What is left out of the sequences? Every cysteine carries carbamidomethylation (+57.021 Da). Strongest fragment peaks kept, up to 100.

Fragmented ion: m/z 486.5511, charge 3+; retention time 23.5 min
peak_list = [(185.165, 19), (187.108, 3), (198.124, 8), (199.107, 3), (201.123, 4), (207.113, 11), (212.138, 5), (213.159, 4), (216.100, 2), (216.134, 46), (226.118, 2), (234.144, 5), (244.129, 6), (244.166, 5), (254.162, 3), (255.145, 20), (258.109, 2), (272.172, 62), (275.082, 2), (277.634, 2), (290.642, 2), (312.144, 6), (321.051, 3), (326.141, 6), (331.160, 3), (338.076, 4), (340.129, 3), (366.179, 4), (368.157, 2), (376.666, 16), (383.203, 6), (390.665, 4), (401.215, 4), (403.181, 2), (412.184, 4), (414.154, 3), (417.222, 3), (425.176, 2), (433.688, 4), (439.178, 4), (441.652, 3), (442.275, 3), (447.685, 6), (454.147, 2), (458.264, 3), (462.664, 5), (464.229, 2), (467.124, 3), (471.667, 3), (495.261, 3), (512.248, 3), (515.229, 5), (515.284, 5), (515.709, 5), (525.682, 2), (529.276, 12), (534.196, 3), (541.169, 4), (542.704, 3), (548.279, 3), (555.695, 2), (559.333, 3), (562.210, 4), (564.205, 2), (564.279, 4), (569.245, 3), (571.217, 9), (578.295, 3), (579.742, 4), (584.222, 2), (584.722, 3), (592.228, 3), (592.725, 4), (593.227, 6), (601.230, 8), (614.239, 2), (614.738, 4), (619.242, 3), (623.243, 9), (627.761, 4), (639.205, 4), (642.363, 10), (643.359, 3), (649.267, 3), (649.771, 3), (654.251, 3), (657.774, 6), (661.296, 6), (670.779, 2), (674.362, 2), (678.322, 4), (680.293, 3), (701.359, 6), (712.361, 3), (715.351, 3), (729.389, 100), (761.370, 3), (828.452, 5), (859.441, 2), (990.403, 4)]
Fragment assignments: 272.172 is y2, 401.215 is y3, 564.279 is y4, 678.322 is y5, 623.243 is y10^2, 213.159 is b2, 254.162 is y2-H2O, 255.145 is y2-NH3, 383.203 is y3-H2O, 661.296 is y5-NH3, 414.154 is y6-H2O^2, 471.667 is y7-NH3^2, 564.205 is y9-NH3^2, 614.239 is y10-H2O^2, 614.738 is y10-NH3^2, 670.779 is y11-H2O^2, 185.165 is a2, 467.124 is int NANE(ca)
ID: VITNANENYEPR with a calcium ion in place of two protons (+37.947 Da); the site is not settled
Est. probability: 90%
Neutral mass: 1456.631 Da

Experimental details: Cleavage enzyme: trypsin. Tandem mass spectra were obtained on Q Exactive by means of HCD fragmentation.